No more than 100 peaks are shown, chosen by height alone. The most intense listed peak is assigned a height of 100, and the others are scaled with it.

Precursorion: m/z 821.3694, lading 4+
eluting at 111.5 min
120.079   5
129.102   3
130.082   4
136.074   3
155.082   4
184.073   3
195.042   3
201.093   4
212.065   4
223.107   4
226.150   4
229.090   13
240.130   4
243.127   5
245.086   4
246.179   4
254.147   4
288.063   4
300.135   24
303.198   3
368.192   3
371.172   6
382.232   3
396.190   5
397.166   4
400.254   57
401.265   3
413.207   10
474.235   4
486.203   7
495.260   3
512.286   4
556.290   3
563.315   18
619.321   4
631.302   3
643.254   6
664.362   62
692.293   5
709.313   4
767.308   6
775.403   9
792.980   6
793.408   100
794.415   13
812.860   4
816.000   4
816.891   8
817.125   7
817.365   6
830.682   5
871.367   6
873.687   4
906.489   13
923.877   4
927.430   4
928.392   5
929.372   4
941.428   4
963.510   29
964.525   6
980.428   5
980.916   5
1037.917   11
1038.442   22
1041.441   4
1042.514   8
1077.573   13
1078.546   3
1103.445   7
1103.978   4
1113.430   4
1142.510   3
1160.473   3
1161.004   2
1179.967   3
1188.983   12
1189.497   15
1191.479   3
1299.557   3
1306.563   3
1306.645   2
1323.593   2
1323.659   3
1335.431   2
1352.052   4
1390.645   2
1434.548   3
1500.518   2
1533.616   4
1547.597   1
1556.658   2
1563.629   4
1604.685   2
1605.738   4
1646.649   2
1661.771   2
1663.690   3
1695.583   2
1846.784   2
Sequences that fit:
1) NNAIVC[+305.0682]NIGHFDNEIDMNGLETYPGVK (80%)
Matched peaks: 120.079 imm F | 129.102 y1-18 | 136.074 imm Y | 155.082 int. PG | 212.065 b2-17 | 229.090 b2 | 246.179 y2 | 254.147 int. PGV | 300.135 b3 | 303.198 y3 | 396.190 b4-17 | 400.254 y4 | 413.207 b4 | 495.260 b5-17 | 512.286 b5 | 563.315 y5 | 664.362 y6 | 775.403 y7-18 | 793.408 y7 | 794.415 y7 13C | 817.125 precursor-17^4 | 906.489 y8 | 923.877 b14^2 | 963.510 y9 | 980.428 b15^2 | 1037.917 b16^2 | 1077.573 y10 | 1103.445 b17^2 | 1160.473 b18^2 | 1179.967 b19-18^2 | 1188.983 b19^2 | 1352.052 b22-17^2 | 1661.771 y15-18 | 1846.784 b14

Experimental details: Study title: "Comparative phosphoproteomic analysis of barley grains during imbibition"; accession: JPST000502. The study asks how after-ripening, which reduces grain dormancy, changes phosphosignaling in barley embryos during water imbibition. Freshly harvested and after-ripened half-grains were imbibed for 0, 1, 3 and 10 h, and the phosphoproteomes of the dissected embryos were compared. Embryos from imbibed half-grains were extracted in 8 M urea, digested with Lys-C and trypsin, and SDB-XC desalted. Phosphopeptides were enriched by HAMMOC titania tips and analysed by LC-MS/MS on a TripleTOF 5600. Sample details: organism: Hordeum vulgare; strain: Golden Promise; material: embryo; extract: phosphopeptide enrichment (HAMMOC, titania). Protease: trypsin. Spectra from TripleTOF 5600.